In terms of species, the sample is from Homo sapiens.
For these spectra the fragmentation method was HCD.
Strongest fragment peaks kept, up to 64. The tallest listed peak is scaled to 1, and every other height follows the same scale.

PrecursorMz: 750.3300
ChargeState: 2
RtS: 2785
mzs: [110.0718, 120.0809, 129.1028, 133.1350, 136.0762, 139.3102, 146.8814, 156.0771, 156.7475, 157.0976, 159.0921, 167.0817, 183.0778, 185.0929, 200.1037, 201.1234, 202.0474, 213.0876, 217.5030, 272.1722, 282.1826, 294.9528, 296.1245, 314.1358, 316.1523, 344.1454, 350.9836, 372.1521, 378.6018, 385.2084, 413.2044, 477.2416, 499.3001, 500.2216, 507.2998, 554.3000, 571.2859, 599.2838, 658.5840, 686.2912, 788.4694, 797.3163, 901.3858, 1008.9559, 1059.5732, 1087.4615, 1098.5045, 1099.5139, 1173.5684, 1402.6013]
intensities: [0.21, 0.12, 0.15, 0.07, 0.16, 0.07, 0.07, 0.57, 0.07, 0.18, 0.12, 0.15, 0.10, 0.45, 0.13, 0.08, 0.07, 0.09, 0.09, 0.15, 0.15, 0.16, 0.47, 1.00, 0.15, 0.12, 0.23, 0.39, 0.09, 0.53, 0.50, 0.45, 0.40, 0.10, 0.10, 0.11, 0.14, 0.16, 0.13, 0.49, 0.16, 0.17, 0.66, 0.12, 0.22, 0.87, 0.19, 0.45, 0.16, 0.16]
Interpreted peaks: y_1 +H = 156.0771, y_3 +SQ[+0.9840] = 372.1521, y_5 +WQ = 686.2912, y_7 +SQ = 901.3858, y_8 +W = 1087.4615, y_11 +SEV = 1402.6013, b_2 +PS = 185.0929, b_3 +E = 314.1358, b_4 +V = 413.2044, b_5 +W = 599.2838, y_6-NH3 = 797.3163, b_2-H2O = 167.0817, b_3-H2O = 296.1245, a_2 = 157.0976, a_4 = 385.2084, a_5 = 571.2859, internal SEV = 316.1523, imm. H = 110.0718, imm. W = 159.0921
Ranking:
1. PSEVWSQWQSQ[+0.9840]H (0.90)
Modified residues: deamidation on Q11 | Molecular formula: C67H90N18O22 | Precursor mass error: -1.5 ppm | Matched intensity: 61% | Bonds covered: 8 of 11 | Protein match: Aryl hydrocarbon receptor nuclear translocator 2 (ARNT2, Q9HBZ2) | Residues: 653-664 | Order taken from the database: S6-Q7, W8-Q9, S10-Q11